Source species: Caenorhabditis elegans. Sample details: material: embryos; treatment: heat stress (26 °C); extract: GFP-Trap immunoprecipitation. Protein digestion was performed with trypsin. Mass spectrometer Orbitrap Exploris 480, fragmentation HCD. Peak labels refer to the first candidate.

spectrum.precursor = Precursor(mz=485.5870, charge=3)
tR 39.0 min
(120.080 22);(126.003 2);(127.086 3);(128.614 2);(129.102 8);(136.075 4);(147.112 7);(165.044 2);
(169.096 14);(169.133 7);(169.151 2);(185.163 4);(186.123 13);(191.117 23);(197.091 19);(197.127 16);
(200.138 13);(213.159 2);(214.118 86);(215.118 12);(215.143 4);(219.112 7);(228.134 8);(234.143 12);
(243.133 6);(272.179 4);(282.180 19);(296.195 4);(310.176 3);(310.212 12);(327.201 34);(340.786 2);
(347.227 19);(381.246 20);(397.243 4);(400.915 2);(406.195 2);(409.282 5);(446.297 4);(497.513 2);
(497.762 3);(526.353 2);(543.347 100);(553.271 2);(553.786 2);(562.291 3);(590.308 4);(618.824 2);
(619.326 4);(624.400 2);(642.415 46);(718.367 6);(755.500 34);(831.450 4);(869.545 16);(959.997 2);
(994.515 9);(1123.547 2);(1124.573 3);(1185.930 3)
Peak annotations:
mz,ion
120.08,imm(F)
129.10,y1-H2O
136.08,imm(Y)
147.11,y1
191.12,a2
219.11,b2
497.76,y8 2+
553.27,y9-H2O 2+
562.29,y9 2+
590.31,y5
618.82,y10 2+
718.37,y6
831.45,y7
994.52,y8
Best match: AFLEYLQEEGKK, good
Modifications: none; Formula: C67H103N15O21; Monoisotopic mass: 1453.7453 Da; Error: -4.2 ppm; Matched intensity: 15%; Protein's organism: Caenorhabditis elegans; Neutral mass: 1453.739 Da